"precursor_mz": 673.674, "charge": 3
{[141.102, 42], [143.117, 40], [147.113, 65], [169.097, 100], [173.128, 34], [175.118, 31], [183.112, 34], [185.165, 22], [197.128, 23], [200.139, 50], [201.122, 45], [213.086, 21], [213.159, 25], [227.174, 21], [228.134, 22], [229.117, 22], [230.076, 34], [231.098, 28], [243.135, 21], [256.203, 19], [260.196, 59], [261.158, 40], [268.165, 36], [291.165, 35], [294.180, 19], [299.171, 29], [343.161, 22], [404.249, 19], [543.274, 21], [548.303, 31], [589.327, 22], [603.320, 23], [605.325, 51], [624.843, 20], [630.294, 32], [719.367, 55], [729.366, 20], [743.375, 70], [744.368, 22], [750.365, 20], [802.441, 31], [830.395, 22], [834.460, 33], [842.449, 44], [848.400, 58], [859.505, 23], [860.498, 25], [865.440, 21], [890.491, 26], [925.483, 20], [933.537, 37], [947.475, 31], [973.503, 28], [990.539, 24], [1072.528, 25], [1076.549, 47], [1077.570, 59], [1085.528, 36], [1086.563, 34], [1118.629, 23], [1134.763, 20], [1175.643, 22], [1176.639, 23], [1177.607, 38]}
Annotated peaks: 147.113 y1, 291.165 y3, 404.249 y4, 548.303 y6, 605.325 y7, 719.367 y8, 848.400 y9, 947.475 y10, 630.294 b6, 743.375 b7, 1072.528 b10, 830.395 y9-H2O, 925.483 b9-H2O, 343.161 int VEN
Peptide: (-17.03)-QKGADFLVTEVENGGSLGSK
ID confidence: near certain, 99%
Explained intensity: 26%
Backbone bonds with an ion: 10 of 19
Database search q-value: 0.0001
Protein: Pyruvate kinase PKM (PKM, P14618)
Position in protein: 187-206
Organism: Homo sapiens
Residues the ladder does not order: Q1-F6, V8-E10, G15-S16, G18-S19

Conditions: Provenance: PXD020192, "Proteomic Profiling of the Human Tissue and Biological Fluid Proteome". The specimen is from Homo sapiens. The protease used was trypsin. The mass spectrometer used was Q Exactive HF, with HCD as the fragmentation method.